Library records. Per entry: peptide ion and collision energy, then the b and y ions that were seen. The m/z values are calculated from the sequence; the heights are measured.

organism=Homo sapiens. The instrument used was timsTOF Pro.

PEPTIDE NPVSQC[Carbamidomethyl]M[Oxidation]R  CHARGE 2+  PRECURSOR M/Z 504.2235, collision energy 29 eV
311.171 99 b3
398.203 92 b4
482.185 100 y3
610.244 65 y4
697.276 55 y5
796.344 97 y6

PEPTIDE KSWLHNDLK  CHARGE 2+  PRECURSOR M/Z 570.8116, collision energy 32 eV
260.197 40 y2
489.267 41 y4
515.298 42 b4
626.326 33 y5
652.357 20 b5
739.410 38 y6
881.426 100 b7
925.489 31 y7
994.510 24 b8
1012.521 29 y8

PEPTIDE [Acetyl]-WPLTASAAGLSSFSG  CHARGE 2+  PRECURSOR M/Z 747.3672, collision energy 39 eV
397.172 83 y4
540.282 22 b4
611.319 16 b5
698.351 20 b6
725.346 21 y8
769.388 100 b7
1097.563 11 b11

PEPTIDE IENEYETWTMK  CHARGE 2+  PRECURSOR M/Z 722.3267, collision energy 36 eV
278.153 48 y2
379.201 79 y3
565.280 81 y4
666.328 46 y5
795.371 43 y6
958.434 50 y7
1087.476 36 y8
1166.500 36 b9
1201.519 100 y9